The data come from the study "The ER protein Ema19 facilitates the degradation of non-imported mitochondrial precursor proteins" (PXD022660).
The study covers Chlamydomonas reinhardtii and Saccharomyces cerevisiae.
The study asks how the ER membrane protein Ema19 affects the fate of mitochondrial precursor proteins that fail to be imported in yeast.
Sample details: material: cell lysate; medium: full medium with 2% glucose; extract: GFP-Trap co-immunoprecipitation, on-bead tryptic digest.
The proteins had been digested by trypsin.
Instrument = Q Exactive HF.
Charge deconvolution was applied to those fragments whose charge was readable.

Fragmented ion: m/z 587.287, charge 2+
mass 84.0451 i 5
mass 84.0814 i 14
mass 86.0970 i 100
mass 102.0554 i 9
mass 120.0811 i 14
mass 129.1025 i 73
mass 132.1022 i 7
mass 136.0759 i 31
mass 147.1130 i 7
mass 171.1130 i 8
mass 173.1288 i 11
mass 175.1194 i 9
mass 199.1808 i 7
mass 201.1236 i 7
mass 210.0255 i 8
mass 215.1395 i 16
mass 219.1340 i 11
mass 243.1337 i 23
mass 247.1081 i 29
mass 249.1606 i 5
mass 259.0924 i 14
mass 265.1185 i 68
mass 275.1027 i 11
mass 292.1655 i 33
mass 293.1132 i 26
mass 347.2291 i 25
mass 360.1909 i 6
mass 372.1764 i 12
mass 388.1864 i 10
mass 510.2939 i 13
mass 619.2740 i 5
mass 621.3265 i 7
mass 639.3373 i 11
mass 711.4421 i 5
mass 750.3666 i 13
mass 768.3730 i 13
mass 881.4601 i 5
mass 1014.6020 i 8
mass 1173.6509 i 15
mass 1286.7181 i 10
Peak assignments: imm L/I 86.10, a2 265.12, internal YK 292.17, imm Y 136.08, b2 293.11, y3 347.23, internal LE 243.13, internal LE-CO 215.14, imm K-NH3 84.08, internal EE 259.09, y4 510.29, y6 768.37, y6-H2O 750.37, internal LEE 372.18, y2 219.13, b2-H2O 275.10, y5 639.34, b3-H2O 388.19, a1 102.06, y5-H2O 621.33, y1 132.10, y2-H2O 201.12, imm E-H2O 84.05, y7 881.46
Ranked matches:
  EYLEEYKSL | 0.99
Mods: none
Formula: C54H80N10O19
Intensity explained: 69%
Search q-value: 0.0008
Source protein: Large ribosomal subunit protein uL10 (RPP0, P05317)
Protein positions: 17-25
Protein's organism: Saccharomyces cerevisiae
Measured neutral mass: 1172.559 Da
Peptide ends: one end was not made by the enzyme
Residues the ladder does not order: E1-Y2